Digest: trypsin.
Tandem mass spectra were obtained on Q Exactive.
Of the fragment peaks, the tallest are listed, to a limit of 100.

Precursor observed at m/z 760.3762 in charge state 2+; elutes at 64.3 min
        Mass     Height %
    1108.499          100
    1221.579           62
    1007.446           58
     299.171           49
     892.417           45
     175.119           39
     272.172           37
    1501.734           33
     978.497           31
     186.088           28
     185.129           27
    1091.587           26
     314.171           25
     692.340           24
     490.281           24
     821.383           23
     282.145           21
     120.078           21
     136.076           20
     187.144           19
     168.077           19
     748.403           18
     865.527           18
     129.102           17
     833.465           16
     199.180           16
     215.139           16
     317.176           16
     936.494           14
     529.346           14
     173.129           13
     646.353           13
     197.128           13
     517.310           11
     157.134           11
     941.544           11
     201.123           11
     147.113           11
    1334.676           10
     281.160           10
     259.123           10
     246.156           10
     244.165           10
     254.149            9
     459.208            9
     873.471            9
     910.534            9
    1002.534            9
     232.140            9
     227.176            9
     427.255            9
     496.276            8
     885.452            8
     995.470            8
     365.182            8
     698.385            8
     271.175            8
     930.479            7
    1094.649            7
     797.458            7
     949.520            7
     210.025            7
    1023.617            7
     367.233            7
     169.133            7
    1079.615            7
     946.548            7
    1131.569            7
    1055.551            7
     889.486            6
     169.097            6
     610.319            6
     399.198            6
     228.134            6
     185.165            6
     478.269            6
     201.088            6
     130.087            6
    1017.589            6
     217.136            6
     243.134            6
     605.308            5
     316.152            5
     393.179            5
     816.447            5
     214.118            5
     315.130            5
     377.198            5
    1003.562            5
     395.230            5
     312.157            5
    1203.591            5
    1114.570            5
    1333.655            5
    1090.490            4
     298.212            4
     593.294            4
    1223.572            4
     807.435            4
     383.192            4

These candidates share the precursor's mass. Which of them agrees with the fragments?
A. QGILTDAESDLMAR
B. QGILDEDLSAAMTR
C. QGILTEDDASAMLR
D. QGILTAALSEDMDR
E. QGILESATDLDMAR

A

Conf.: 99%
What each peak is: 175.119 (y(1)), 246.156 (y(2)), 377.198 (y(3)), 490.281 (y(4)), 605.308 (y(5)), 692.340 (y(6)), 821.383 (y(7)), 892.417 (y(8)), 1007.446 (y(9)), 1108.499 (y(10)), 1221.579 (y(11)), 186.088 (b(2)), 299.171 (b(3)), 1090.490 (y(10)-H2O), 168.077 (b(2)-H2O), 281.160 (b(3)-H2O), 282.145 (b(3)-NH3), 395.230 (b(4)-NH3), 496.276 (b(5)-NH3), 610.319 (b(6)-H2O), 271.175 (a(3)), 187.144 (int(LT-CO)), 197.128 (int(LT-H2O)), 199.180 (int(IL-CO)), 201.088 (int(AE)), 215.139 (int(LT)), 227.176 (int(IL)), 316.152 (int(SDL))